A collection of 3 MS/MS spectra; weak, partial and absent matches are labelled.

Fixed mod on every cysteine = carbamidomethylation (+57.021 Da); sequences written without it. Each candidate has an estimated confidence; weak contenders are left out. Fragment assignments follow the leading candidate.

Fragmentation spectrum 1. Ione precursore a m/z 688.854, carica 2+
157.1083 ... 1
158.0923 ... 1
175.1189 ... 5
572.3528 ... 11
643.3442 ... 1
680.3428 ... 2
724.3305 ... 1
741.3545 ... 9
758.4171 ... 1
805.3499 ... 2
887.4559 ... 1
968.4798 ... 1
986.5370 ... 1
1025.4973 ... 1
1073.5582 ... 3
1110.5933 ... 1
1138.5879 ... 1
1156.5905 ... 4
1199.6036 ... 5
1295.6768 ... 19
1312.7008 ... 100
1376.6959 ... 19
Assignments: 157.1083 y1-H2O, 158.0923 y1-NH3, 175.1189 y1, 572.3528 y5, 680.3428 precursor-NH3++, 741.3545 b7-CH4SO, 758.4171 y7, 805.3499 b7, 887.4559 y8, 968.4798 b9-CH4SO, 986.5370 y9, 1025.4973 b10-CH4SO, 1073.5582 y10, 1138.5879 b11-CH4SO, 1156.5905 y11-CH4SO, 1376.6959 precursor
Hits:
  RM[Oxidation]SVEADINGLR (prob. 90%)
PTMs: oxidation on M2 | Calculated mass: 1375.6878 Da | Explained intensity: 34% | Cleavages seen: 6 of 11

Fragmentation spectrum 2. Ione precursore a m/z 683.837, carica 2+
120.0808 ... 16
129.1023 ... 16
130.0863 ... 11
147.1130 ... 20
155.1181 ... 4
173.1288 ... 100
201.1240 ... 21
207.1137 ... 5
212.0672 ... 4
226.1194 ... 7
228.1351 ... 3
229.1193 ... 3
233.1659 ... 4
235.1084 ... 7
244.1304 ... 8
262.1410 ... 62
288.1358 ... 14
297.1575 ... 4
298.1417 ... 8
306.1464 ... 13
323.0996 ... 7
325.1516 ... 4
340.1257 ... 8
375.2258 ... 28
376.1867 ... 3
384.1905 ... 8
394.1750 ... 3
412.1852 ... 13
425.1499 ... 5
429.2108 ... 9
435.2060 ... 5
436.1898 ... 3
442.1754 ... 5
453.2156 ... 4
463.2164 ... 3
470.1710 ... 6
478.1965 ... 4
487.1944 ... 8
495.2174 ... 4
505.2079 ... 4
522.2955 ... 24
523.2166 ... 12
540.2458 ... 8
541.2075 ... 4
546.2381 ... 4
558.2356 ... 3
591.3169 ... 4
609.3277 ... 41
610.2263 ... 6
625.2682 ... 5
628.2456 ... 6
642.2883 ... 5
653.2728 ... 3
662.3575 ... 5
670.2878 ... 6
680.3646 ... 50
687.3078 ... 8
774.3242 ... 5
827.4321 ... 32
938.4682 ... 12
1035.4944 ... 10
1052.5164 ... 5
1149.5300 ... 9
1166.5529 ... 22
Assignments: 120.0808 imm F, 129.1023 y1-H2O, 130.0863 y1-NH3, 147.1130 y1, 173.1288 a2, 201.1240 b2, 207.1137 int(SF-CO), 228.1351 int(LN), 229.1193 int(ID), 235.1084 int(SF), 244.1304 y2-H2O, 262.1410 y2, 288.1358 int(FAS-H2O), 297.1575 b3-H2O, 298.1417 b3-NH3, 306.1464 int(FAS), 340.1257 int(NNQ[Ammonia-loss]), 375.2258 y3, 376.1867 int(FID), 412.1852 b4-NH3, 429.2108 b4, 453.2156 int(FASF), 487.1944 int(NNQ[Ammonia-loss]F), 522.2955 y4, 523.2166 b5-NH3, 540.2458 b5, 591.3169 y5-H2O, 609.3277 y5, 662.3575 y6-H2O, 670.2878 b6-NH3, 680.3646 y6, 687.3078 b6, 827.4321 y7, 938.4682 y8, 1035.4944 y9-NH3, 1052.5164 y9, 1149.5300 y10-NH3, 1166.5529 y10
Hits:
  SLNNQ[Ammonia-loss]FASFIDK (prob. 55%)
  SLNN[Ammonia-loss]QFASFIDK (prob. 20%)
  anything else (prob. 25%)
Same sequence; the site is what is uncertain.

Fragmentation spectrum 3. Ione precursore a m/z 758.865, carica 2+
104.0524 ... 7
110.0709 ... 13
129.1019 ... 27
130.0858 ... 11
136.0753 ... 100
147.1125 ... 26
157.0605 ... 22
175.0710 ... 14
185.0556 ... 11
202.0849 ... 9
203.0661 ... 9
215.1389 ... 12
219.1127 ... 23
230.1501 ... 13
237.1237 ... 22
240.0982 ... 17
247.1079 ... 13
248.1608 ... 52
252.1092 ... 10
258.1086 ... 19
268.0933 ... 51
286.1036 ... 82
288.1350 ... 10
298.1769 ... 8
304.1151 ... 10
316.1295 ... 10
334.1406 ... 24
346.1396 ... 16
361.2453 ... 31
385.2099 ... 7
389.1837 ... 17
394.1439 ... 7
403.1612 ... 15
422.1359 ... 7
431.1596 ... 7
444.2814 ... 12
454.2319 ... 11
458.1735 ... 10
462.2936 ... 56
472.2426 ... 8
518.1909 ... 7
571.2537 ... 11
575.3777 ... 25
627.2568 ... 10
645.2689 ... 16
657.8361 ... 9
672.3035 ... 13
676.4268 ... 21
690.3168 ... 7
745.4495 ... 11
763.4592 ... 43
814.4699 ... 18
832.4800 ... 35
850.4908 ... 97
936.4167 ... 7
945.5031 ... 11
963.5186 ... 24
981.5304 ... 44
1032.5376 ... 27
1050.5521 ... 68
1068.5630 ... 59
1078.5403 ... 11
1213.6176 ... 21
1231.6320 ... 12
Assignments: 104.0524 imm M, 129.1019 y1-H2O, 130.0858 y1-NH3, 136.0753 imm Y, 147.1125 y1, 175.0710 a2, 185.0556 b2-H2O, 203.0661 b2, 215.1389 int(TL), 219.1127 int(T[Dehydrated]Y-CO), 230.1501 y2-H2O, 247.1079 int(T[Dehydrated]Y), 248.1608 y2, 258.1086 a3, 268.0933 b3-H2O, 286.1036 b3, 316.1295 int(ST[Dehydrated]Y-H2O), 334.1406 int(ST[Dehydrated]Y), 361.2453 y3, 431.1596 b4-H2O, 444.2814 y4-H2O, 462.2936 y4, 518.1909 b5-H2O, 575.3777 y5, 657.8361 y12++, 676.4268 y6, 745.4495 y7-H2O, 763.4592 y7, 832.4800 y8-H2O, 850.4908 y8, 963.5186 y9-H2O, 981.5304 y9, 1050.5521 y10-H2O, 1068.5630 y10, 1213.6176 y11-H2O, 1231.6320 y11
Hits:
  DST[Dehydrated]YSMSSTLTLTK (prob. 75%)
  DSTYS[Dehydrated]MSSTLTLTK (prob. 5%)
  anything else (prob. 20%)
Same sequence; the site is what is uncertain.

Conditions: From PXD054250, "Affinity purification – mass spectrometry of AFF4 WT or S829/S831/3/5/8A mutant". The biological source of the sample is Homo sapiens. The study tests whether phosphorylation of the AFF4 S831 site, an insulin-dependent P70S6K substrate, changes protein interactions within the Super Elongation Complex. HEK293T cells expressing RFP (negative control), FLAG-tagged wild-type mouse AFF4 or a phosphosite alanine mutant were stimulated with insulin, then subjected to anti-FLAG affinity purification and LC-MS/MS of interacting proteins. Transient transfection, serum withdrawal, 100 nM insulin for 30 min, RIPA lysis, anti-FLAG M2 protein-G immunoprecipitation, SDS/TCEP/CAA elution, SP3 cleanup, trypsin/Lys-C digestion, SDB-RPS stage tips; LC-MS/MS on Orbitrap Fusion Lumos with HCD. Protease used: trypsin. Instrument | Orbitrap Fusion Lumos. Fragments with a clear isotope pattern were recalculated as singly charged ions.